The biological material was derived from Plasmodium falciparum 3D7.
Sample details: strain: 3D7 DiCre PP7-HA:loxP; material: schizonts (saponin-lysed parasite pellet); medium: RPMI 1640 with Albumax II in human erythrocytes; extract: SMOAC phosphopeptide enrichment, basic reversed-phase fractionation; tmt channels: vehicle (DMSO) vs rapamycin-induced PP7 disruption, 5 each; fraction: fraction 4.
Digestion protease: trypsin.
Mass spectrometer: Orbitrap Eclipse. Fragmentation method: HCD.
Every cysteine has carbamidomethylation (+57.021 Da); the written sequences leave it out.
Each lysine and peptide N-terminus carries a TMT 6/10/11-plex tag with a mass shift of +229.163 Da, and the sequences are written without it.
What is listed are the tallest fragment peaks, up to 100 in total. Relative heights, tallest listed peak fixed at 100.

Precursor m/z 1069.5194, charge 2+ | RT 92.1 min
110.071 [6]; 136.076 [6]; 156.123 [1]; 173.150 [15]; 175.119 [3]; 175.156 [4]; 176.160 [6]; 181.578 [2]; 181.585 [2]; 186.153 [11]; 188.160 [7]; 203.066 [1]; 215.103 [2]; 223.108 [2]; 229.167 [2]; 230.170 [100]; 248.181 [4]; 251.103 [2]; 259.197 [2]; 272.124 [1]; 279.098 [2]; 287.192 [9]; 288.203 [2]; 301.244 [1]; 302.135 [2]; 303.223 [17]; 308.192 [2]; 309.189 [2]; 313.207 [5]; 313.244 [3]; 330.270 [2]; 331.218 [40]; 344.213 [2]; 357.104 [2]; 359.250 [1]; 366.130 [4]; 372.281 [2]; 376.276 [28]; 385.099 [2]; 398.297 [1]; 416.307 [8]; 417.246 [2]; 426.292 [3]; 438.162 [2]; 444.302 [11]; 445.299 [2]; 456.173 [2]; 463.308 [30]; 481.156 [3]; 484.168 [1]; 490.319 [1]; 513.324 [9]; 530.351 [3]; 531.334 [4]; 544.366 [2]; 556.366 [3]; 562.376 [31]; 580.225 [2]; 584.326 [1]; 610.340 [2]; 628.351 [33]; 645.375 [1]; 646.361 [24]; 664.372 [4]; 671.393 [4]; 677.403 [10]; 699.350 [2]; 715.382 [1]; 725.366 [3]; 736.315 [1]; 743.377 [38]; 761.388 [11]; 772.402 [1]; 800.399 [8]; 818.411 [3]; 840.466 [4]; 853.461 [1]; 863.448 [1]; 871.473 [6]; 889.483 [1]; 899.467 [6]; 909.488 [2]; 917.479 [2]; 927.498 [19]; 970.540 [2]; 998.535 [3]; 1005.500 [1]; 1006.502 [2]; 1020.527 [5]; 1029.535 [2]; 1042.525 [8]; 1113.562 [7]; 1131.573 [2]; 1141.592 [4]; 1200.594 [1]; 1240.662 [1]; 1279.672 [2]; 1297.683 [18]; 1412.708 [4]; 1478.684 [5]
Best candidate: TIS[+79.9663]DDGVVDSYDVSK 99%
Modifications: phosphorylation on S3; Explained intensity: 71%; Protein's organism: Plasmodium falciparum
Explained peaks: 376.276 y1 | 463.308 y2 | 562.376 y3 | 677.403 y4 | 840.466 y5 | 927.498 y6 | 1042.525 y7 | 1141.592 y8 | 1240.662 y9 | 1297.683 y10 | 1412.708 y11 | 331.218 b1 | 444.302 b2 | 359.250 y1-17 | 445.299 y2-18 | 544.366 y3-18 | 909.488 y6-18 | 1279.672 y10-18 | 426.292 b2-18 | 513.324 b3-98 | 628.351 b4-98 | 743.377 b5-98 | 800.399 b6-98 | 899.467 b7-98 | 998.535 b8-98 | 1113.562 b9-98 | 1200.594 b10-98 | 1478.684 b12-98 | 303.223 a1 | 416.307 a2 | 1020.527 p-98(2+) | 203.066 DS internal | 215.103 VD internal | 223.108 SY-28 internal | 251.103 SY internal | 272.124 DGV internal | 279.098 YD internal | 302.135 VDS internal | 366.130 DSY internal | 481.156 DSYD internal | 136.076 imm. Y | 230.170 whole tag